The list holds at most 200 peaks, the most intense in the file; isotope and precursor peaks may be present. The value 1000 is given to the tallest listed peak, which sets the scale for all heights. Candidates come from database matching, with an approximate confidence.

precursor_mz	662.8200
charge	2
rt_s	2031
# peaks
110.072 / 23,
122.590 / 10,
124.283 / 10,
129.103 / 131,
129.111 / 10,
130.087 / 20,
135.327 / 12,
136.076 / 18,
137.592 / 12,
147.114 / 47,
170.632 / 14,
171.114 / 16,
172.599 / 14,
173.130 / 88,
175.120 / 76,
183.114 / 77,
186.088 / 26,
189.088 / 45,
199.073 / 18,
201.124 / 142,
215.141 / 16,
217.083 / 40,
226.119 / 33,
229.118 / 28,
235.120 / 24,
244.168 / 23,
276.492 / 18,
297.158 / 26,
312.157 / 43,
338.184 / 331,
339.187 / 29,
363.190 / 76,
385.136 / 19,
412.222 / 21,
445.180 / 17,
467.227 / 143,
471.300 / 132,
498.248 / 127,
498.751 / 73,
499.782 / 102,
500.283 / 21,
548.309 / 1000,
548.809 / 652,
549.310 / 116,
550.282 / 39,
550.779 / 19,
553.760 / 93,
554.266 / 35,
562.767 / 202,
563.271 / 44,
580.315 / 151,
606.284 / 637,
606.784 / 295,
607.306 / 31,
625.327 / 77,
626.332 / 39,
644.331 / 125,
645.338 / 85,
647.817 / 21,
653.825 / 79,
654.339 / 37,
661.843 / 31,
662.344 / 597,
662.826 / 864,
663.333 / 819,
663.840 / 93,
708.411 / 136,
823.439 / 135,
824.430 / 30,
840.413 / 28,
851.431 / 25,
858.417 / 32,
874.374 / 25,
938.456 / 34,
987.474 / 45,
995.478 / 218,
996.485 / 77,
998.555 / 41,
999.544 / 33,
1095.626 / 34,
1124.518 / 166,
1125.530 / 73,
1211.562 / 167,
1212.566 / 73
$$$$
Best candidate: ISEGDDKIEYR
Confidence in the match: 90%
Elemental formula: C56H89N15O22
Monoisotopic mass: 1323.6307 Da
Mass error: -3.9 ppm
Explained intensity: 59%
Backbone bonds with an ion: 10 of 10
Observed mass: 1323.625 Da
Stretches of unproven order: none
Identified fragments:
662.83: prec²⁺
663.33: prec²⁺ M+1
606.28: y10²⁺
338.18: y2
606.78: y10²⁺ M+1
995.48: y8
562.77: y9²⁺
1211.56: y10
1124.52: y9
580.32: y4
467.23: y3
201.12: b2
708.41: y5
823.44: y6
498.25: y8²⁺
553.76: y9-H2O²⁺
663.84: prec²⁺ M+2
173.13: a2
653.83: prec-H2O²⁺
183.11: b2-H2O
996.49: y8 M+1
175.12: y1
1212.57: y10 M+1
1125.53: y9 M+1
498.75: y8²⁺ M+1
189.09: int SE-CO
987.47: b9
563.27: y9²⁺ M+1
312.16: b3-H2O
217.08: int SE
554.27: y9-H2O²⁺ M+1
938.46: y7
858.42: b8
339.19: y2 M+1
840.41: b8-H2O
412.22: y6²⁺
136.08: imm(Y)
199.07: int SE-H2O

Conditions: This one is from Homo sapiens. Peptides were fragmented with HCD.